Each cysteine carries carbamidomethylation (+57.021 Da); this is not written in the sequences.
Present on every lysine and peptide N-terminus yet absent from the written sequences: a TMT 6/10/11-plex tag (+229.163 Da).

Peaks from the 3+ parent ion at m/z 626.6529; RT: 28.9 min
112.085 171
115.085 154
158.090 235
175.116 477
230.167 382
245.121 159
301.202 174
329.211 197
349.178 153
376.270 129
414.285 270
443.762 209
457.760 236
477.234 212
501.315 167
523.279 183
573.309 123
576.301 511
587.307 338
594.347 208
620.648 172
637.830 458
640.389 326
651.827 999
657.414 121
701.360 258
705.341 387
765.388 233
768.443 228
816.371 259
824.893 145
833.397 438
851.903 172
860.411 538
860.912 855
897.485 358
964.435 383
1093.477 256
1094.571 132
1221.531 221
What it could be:
1. ALSRQEMQEVQSSR (almost certain, 99%)
Formula: C73[13C]4H133N24[15N]O27S; Error: -13.8 ppm; Matched intensity: 73%; Backbone bonds with an ion: 12 of 13; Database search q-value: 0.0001; Protein: Heterogeneous nuclear ribonucleoproteins A2/B1 (Hnrnpa2b1, O88569); Location: 187-200; Residues the ladder does not order: none
Labelled peaks: imm. R-NH3 112.085, y1-NH3 158.090, y1 175.116, whole tag 230.167, y2-NH3 245.121, b1 301.202, b4++ 329.211, y3 349.178, b2 414.285, b6++ 457.760, y4 477.234, b3 501.315, b7++ 523.279, y5 576.301, b8++ 587.307, prec-H2O+++ 620.648, b4-NH3 640.389, b9++ 651.827, b4 657.414, b10++ 701.360, y6 705.341, b11++ 765.388, b5-NH3 768.443, y7-NH3 816.371, y7 833.397, b6-NH3 897.485, y8 964.435, y9 1093.477, y10 1221.531

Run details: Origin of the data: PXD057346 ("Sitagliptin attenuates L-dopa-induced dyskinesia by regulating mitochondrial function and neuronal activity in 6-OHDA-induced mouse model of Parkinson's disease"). Organism: Mus musculus. Recorded for this sample: run type: fraction series; material: striatum; mixed conditions: vehicle + L-dopa and sitagliptin + L-dopa; fraction: fraction 01. The proteins underwent trypsin digestion. MS2 spectra: HCD, acquired on Orbitrap Exploris 240.